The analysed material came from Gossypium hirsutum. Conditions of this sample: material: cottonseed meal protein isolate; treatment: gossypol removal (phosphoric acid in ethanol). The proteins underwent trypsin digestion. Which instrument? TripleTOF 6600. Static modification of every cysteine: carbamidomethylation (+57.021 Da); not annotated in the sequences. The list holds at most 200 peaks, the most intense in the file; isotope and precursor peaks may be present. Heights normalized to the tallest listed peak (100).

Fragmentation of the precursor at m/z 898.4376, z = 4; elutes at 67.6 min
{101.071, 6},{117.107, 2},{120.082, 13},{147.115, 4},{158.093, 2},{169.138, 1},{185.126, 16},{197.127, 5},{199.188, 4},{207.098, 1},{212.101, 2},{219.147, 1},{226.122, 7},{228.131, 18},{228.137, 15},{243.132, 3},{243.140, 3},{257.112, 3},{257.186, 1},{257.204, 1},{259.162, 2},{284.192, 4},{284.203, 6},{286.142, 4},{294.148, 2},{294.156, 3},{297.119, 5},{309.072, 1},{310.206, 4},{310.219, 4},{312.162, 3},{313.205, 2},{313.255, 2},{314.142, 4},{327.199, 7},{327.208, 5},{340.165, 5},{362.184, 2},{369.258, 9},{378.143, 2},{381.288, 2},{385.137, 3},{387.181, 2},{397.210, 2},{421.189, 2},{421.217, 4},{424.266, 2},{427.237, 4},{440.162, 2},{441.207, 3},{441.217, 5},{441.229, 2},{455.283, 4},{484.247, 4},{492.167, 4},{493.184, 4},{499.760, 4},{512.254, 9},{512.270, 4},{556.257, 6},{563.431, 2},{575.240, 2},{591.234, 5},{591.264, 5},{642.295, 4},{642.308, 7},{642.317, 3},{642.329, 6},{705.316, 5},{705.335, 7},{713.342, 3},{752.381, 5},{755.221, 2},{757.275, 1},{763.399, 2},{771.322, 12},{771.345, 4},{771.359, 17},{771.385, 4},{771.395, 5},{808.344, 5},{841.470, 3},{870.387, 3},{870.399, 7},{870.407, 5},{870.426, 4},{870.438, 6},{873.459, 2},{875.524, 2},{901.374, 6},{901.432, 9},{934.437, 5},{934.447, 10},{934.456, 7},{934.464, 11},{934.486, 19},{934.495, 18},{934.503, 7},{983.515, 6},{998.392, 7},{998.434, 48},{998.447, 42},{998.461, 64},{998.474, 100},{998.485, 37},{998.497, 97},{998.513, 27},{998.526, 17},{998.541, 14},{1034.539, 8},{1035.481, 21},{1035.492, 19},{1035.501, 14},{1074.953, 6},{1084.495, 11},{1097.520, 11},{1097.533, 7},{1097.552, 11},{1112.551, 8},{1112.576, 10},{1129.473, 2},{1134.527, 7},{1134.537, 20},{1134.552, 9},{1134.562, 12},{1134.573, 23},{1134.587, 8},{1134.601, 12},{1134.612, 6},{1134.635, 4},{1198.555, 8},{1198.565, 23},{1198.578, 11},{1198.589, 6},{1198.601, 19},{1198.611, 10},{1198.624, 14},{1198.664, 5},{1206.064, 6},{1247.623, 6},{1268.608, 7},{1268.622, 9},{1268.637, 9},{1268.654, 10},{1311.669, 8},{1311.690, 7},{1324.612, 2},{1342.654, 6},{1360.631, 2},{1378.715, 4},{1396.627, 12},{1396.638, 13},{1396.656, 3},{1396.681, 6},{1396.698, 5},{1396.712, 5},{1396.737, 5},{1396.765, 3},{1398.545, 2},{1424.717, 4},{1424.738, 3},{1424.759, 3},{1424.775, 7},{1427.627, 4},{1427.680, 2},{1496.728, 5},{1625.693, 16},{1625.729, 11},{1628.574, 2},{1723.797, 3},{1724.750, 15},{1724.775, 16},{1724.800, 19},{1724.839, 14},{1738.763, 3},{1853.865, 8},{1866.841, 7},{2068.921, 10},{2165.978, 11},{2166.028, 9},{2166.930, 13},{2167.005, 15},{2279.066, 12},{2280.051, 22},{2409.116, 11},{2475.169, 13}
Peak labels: y8 998.474 | b21 2280.051 | b10 1035.481 | b16 1724.775 | b2 228.137 | F immonium 120.082 | b13 1396.638 | b20 2166.930 | b15 1625.729 | y9 1097.552 | y7 901.432 | b11 1134.552 | y4 512.254 | b17 1853.865 | y11 1311.669 | y10-CH4SO 1134.587 | b3 327.199 | y12 1424.775 | internal-PQNFAF 705.335 | y5-NH3 642.308 | y17++ 983.515 | y10 1198.589 | Q immonium 101.071 | y3 441.217 | internal-DAV 286.142 | y1 147.115 | y2 294.148 | y6++ 387.181
Hits:
#1 VQVVNHN(deam)GDAVFDDNVEQGQLLTVPQNFAFM(ox)K	75%
#2 VQVVN(deam)HNGDAVFDDNVEQGQLLTVPQNFAFM(ox)K	15%
Measured neutral mass: 3589.721 Da